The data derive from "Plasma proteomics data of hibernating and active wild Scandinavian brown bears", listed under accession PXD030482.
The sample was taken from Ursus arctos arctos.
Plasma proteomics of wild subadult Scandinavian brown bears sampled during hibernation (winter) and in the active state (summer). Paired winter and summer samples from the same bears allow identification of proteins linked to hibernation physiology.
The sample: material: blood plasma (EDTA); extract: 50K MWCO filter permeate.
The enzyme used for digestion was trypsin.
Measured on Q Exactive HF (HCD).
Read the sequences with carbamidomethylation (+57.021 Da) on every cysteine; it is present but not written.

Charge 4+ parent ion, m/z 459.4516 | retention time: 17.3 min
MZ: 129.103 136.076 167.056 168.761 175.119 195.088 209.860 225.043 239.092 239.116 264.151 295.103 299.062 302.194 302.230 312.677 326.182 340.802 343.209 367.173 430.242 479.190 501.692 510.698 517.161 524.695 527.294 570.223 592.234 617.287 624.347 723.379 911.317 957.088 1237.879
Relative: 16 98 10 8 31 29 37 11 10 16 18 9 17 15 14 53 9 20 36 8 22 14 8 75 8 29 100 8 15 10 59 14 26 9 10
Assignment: THQHSCCHYPPSPAR (prob. 99%)
Intensity explained: 58%
Bonds covered: 9 of 14
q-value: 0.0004
Observed mass: 1833.777 Da
Order taken from the database: T1-H2, H4-C7, P13-A14
Peak identities: 527.294 (y5) | 136.076 (imm. Y) | 624.347 (y6) | 312.677 (y6++) | 343.209 (y3) | 175.119 (y1) | 524.695 (b8++) | 911.317 (b7) | 430.242 (y4) | 264.151 (y5++) | 239.116 (b2) | 326.182 (y3-NH3) | 367.173 (b3)